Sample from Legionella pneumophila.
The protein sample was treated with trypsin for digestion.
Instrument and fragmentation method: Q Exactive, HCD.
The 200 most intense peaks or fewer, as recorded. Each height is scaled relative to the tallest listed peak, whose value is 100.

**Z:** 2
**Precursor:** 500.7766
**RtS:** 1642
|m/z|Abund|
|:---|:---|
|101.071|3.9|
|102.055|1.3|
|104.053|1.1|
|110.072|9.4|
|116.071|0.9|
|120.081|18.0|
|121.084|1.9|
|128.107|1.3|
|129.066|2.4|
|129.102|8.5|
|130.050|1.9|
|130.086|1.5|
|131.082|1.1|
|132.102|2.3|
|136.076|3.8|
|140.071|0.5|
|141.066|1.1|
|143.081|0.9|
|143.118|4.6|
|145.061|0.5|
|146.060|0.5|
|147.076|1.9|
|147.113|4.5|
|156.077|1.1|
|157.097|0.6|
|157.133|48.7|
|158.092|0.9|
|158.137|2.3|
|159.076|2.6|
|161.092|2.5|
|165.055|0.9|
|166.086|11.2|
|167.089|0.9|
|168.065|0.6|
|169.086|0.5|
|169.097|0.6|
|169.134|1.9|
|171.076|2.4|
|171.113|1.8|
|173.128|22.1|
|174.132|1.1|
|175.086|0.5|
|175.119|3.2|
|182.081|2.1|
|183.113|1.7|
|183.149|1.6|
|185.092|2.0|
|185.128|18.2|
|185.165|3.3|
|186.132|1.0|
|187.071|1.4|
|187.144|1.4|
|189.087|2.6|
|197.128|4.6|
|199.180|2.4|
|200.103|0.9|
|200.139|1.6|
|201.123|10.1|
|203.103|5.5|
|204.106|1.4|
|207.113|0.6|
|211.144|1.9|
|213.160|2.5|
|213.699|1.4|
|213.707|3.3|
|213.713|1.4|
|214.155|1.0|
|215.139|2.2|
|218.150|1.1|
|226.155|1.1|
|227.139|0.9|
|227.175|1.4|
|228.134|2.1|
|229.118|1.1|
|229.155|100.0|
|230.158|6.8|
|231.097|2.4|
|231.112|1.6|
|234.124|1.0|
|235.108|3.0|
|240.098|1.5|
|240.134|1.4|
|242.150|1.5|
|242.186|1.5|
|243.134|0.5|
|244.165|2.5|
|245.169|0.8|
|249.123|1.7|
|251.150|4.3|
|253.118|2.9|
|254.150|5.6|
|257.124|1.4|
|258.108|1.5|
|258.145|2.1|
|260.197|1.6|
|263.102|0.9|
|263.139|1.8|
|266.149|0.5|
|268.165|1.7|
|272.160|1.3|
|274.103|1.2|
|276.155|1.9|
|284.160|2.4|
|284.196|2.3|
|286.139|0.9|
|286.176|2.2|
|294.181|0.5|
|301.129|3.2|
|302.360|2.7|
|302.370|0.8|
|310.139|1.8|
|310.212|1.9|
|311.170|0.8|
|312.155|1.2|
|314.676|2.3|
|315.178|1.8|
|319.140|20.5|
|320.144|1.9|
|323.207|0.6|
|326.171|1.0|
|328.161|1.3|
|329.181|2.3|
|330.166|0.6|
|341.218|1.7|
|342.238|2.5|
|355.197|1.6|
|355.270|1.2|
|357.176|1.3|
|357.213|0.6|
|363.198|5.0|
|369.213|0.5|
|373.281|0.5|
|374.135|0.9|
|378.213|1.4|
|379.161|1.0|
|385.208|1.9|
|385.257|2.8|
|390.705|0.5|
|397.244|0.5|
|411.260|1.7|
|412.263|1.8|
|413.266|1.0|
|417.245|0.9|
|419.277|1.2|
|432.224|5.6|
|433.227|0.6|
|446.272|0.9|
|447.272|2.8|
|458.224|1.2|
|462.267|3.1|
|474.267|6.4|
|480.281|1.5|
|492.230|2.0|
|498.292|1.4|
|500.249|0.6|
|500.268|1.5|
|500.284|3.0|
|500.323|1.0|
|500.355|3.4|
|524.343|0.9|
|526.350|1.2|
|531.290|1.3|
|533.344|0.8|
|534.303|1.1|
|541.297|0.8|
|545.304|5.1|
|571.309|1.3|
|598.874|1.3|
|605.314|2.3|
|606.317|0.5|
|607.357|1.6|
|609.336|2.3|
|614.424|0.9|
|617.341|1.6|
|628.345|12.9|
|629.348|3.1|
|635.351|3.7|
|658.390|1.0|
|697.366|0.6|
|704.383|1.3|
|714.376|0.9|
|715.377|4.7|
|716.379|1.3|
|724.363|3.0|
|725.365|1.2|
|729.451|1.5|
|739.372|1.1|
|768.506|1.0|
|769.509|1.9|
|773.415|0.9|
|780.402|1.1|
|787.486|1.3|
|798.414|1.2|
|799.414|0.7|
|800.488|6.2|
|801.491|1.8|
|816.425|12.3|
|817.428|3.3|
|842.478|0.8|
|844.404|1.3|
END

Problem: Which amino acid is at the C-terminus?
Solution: It is tyrosine (Y).

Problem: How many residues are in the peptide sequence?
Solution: 9 residues long.

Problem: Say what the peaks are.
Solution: y1 182.081, y2 319.140, y3 432.224, y4 531.290, y4 2+ 266.149, y5 628.345, y5 2+ 314.676, y6 715.377, y7 816.425, b2 185.128, b3 286.176, y2-H2O 301.129, y6-H2O 697.366, y7-H2O 798.414, b3-H2O 268.165, b4-H2O 355.197, a2 157.133, internal SPV 284.160, internal TSP 286.139, internal PVL 310.212, internal TSPV 385.208, internal SPVL 397.244, internal PVLH 447.272, Imm-H 110.072, Imm-Y 136.076, a2 iso1 158.137, b2 iso1 186.132, y5 2+ iso1 315.178, y2 iso1 320.144, y3 iso1 433.227, y5 iso1 629.348, y6 iso1 716.379, y7-H2O iso1 799.414, y7 iso1 817.428

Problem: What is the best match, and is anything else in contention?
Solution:
* AITSPVLHY 99%

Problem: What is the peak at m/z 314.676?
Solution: m/z: 314.676 | Ion: y5 2+ | Description: the last 5 residues (PVLHY), charge 2+